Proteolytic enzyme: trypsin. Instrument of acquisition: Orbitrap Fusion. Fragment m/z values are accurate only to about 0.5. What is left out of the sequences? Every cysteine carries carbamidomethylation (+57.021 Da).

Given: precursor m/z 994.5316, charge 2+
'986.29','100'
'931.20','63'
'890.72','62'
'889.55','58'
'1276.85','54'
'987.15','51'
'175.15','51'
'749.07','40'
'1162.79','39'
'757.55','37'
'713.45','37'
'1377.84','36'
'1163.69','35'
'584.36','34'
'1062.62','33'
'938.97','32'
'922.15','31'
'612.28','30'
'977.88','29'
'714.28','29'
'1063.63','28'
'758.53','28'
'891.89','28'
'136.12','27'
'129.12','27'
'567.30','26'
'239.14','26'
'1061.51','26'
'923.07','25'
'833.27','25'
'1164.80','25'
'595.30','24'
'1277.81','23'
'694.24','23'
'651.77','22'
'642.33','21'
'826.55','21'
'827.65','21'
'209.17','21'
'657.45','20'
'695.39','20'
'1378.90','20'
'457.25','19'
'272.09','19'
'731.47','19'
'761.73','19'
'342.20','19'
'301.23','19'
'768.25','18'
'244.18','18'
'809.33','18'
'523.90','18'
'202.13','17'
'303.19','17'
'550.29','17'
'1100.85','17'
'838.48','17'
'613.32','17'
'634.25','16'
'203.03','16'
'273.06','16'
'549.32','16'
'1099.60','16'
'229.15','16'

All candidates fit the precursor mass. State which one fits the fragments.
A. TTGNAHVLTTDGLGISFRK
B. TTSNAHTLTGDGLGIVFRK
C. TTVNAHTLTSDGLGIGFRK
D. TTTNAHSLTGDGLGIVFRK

Pick B, TTSNAHTLTGDGLGIVFRK.

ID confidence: 99%
Peak labels:
- 303.19: y(2)
- 549.32: y(4)
- 889.55: y(8)
- 1061.51: y(10)
- 1162.79: y(11)
- 757.55: y(14) 2+
- 612.28: b(6)
- 713.45: b(7)
- 826.55: b(8)
- 1099.60: b(11)
- 129.12: y(1)-H2O
- 272.09: b(3)-H2O
- 457.25: b(5)-H2O
- 595.30: b(6)-NH3
- 809.33: b(8)-NH3
- 175.15: a(2)
- 584.36: a(6)
- 1163.69: y(11) isotope